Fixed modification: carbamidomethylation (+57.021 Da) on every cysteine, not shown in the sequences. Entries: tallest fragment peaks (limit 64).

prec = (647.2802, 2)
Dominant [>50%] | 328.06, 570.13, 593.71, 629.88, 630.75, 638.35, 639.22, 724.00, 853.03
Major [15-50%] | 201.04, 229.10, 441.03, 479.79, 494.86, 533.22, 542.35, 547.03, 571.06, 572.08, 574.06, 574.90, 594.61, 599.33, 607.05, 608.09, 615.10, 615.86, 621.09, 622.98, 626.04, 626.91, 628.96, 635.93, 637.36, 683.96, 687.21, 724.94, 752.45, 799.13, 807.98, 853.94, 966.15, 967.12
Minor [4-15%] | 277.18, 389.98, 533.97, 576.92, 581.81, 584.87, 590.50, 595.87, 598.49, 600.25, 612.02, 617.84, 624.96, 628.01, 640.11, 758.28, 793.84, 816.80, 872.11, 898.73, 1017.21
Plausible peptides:
1. VEVIEGGDAM[+15.9949]EE - 99%
PTMs: oxidation on M10; Elemental formula: C52H84N12O24S; Precursor error: +1.3 ppm; Bonds covered: 5 of 11; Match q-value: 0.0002; Order not shown by the fragments: V1-V3, G6-D8, A9-M10
Explained peaks: 328.06: b(3) | 441.03: b(4) | 494.86: y(4) | 570.13: b(5) | 638.35: prec-H2O^2 | 724.00: y(7) | 724.94: y(7) 13C | 799.13: b(8) | 853.03: y(8) | 853.94: y(8) 13C | 966.15: y(9) | 967.12: y(9) 13C | 1017.21: b(10)

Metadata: For digestion, trypsin was used. Fragmentation was done with CID. Fragment tolerance: 0.5 m/z.